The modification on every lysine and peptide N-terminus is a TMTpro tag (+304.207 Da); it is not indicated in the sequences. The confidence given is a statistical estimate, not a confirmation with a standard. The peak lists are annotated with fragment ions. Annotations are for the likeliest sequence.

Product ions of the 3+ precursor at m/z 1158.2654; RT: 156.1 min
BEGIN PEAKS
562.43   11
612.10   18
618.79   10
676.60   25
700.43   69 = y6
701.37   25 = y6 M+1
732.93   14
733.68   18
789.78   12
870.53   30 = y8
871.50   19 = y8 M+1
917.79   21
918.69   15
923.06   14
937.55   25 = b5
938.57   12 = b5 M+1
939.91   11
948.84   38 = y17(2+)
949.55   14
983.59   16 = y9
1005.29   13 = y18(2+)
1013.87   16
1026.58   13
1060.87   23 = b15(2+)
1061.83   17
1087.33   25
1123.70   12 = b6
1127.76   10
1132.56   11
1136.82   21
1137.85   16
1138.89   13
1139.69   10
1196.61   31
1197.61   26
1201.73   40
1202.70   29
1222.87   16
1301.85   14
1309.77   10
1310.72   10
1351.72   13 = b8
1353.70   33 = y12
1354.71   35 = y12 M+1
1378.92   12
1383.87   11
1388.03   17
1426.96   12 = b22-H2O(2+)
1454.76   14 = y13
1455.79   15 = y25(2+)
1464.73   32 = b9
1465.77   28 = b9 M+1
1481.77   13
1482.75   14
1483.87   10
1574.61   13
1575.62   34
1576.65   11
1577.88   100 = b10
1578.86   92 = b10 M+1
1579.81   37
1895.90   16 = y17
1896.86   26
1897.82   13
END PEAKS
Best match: EEFVQWVELLPDTQTPSWLGLPNNAER
Confidence: probable, 90%
PTMs: only the fixed ones | Calculated mass: 3471.7635 Da | Bonds covered: 11 of 26 | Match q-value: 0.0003 | Taxon: Homo sapiens | Precursor neutral mass: 3471.774 Da

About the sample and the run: Organism(s): Homo sapiens. Sample details: strain: HEK293T; material: cultured cells; extract: AHA-labelled newly synthesized proteins, streptavidin enrichment. Cleaved with trypsin. Which instrument and fragmentation? Orbitrap Fusion Lumos and CID. The fragment scans are low resolution (about ±0.5 m/z).